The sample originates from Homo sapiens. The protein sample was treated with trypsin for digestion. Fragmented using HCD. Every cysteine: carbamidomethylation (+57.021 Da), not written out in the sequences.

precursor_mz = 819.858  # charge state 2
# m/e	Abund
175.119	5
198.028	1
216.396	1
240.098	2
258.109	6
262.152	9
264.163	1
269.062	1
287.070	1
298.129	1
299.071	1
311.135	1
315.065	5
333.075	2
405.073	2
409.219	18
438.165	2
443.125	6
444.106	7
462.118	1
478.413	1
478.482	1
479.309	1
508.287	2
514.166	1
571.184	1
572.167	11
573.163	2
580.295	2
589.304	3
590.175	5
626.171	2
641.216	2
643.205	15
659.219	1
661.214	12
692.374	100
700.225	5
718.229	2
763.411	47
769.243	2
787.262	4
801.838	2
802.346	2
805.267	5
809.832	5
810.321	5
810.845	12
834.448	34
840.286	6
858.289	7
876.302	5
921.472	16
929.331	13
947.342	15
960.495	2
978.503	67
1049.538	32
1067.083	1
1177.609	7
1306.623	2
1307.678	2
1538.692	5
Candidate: (carb)-ECEQAGSAAPSVFSR (90%)
Mods: carbamylation on the N-terminus; Chemical formula: C66H103N21O26S; Monoisotopic mass: 1637.7104 Da; Source protein: Musculoskeletal embryonic nuclear protein 1 (MUSTN1, Q8IVN3); Position in protein: 46-60; Protein's organism: Homo sapiens
Fragment assignments: 175.119 is y1, 240.098 is internal-EQ-H2O, 258.109 is internal-EQ, 262.152 is y2, 409.219 is y3, 508.287 is y4, 572.167 is b4-H2O, 573.163 is b4-NH3, 580.295 is y12-H2O 2+, 589.304 is y12 2+, 643.205 is b5-H2O, 661.214 is b5, 692.374 is y6, 700.225 is b6-H2O, 763.411 is y7, 787.262 is b7-H2O, 805.267 is b7, 810.845 is p-H2O 2+, 834.448 is y8, 876.302 is b8, 921.472 is y9, 929.331 is b9-H2O, 947.342 is b9, 960.495 is y10-H2O, 978.503 is y10, 1049.538 is y11, 1177.609 is y12, 1306.623 is y13